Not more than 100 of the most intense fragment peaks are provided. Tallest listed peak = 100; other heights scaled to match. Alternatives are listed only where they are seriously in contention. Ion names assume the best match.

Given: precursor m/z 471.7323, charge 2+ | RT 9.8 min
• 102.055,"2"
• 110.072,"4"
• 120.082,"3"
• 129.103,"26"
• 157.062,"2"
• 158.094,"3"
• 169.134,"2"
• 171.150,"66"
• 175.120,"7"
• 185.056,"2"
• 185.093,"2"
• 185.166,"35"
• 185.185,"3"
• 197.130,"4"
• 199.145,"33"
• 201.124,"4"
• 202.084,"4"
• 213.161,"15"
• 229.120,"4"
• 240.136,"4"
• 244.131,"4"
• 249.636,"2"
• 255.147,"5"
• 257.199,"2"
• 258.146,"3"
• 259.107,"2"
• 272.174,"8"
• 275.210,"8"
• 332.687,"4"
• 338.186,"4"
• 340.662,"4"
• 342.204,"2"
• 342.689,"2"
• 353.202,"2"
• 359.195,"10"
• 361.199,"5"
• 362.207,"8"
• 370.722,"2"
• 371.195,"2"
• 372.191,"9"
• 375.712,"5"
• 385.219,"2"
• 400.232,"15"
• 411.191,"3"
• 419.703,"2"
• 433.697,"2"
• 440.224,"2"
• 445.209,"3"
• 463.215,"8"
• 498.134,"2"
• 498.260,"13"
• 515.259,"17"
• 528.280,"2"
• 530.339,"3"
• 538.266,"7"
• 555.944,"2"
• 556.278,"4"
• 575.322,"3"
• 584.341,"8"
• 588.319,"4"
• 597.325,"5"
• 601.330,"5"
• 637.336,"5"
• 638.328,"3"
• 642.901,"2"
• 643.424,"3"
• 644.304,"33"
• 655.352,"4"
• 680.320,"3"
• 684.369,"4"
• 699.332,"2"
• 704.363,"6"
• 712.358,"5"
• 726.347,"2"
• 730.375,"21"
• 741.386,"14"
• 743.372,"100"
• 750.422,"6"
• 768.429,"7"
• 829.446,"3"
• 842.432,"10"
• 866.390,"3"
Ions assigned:
175.12	y_1 +R
361.20	y_2 +W
498.26	y_3 +H
597.33	y_4 +V
684.37	y_5 +S
342.69	y_5 2+
741.39	y_6 +G
371.20	y_6 2+
202.08	b_2 +SN
259.11	b_3 +G
445.21	b_5 +SV
158.09	y_1-NH3
419.70	y_7-NH3 2+
185.06	b_2-NH3
463.22	precursor-NH3 2+
110.07	imm H
Top candidate: SNGSVHWR
How sure: 0.85
Theoretical neutral mass: 941.4468 Da
Error: +3.5 ppm
Explained intensity: 12%
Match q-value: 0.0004
From protein: nitrite reductase (cytochrome; ammonia-forming) (GFC01_16690, A0A6N7IW88)
Protein positions: 277-284
Observed mass: 941.450 Da
Termini: one end was not made by the enzyme
Residues the ladder does not order: S1-N2

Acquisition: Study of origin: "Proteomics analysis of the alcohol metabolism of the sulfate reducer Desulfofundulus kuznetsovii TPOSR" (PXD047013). The sample under study is from Desulfofundulus sp. TPOSR. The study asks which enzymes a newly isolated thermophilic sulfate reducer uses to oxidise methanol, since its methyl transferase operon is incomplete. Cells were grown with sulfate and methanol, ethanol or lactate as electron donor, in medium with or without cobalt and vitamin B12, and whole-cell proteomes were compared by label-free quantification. The sample: strain: TPOSR (DSM 110707); genome: GCF_011393055.1; material: cells; time: mid-exponential phase. Proteins were proteolysed with trypsin. The instrument was Orbitrap Exploris 480, and the fragmentation method was HCD.